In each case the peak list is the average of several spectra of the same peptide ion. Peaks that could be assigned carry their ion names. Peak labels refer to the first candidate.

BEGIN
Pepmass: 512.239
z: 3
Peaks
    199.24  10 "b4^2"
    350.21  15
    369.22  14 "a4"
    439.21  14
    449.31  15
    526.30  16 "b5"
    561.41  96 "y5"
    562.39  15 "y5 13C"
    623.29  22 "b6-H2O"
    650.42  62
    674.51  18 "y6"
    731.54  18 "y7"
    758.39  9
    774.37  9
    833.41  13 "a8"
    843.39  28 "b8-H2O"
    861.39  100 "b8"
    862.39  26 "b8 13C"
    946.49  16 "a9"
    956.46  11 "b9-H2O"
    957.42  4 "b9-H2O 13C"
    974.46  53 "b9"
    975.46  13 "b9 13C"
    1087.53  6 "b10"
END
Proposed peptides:
1. SDGHEDYGLLVSDK (confidence 90%)
Modified residues: none | Chemical formula: C65H99N17O26 | Residues the ladder does not order: S1-H4, D6-Y7, V11-K14

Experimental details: The sample material stems from Zea mays. Frag. method: HCD. Low-resolution MS/MS; allow 0.5 m/z on fragment masses.